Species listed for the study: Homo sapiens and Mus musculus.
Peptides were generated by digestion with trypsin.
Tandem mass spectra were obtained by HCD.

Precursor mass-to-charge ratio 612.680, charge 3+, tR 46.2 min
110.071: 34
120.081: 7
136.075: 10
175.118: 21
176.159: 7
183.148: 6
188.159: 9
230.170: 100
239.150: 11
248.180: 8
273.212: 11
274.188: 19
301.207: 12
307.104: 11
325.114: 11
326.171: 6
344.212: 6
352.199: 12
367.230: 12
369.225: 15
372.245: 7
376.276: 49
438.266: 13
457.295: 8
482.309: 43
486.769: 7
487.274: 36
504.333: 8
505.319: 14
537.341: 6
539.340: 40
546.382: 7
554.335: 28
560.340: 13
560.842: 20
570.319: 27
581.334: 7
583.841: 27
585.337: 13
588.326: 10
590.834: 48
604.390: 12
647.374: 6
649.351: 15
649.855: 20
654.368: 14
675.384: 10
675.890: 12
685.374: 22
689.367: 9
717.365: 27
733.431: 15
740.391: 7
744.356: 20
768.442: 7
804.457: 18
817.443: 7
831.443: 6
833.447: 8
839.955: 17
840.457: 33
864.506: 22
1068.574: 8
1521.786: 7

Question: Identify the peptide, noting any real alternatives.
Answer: [TMT6plex]-AADTEVRPLDYK[TMT6plex] (confidence 0.99)

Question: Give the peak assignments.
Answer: 136.075 = immonium Y; 230.170 = intact tag; 273.212 = a1; 301.207 = b1; 326.171 = int. PLD; 372.245 = b2; 376.276 = y1; 486.769 = b7++; 487.274 = b3; 539.340 = y2; 560.340 = y7++; 588.326 = b4; 649.351 = b10++; 649.855 = b10++ iso1; 654.368 = y3; 675.384 = y9++; 675.890 = y9++ iso1; 689.367 = a5; 717.365 = b5; 864.506 = y5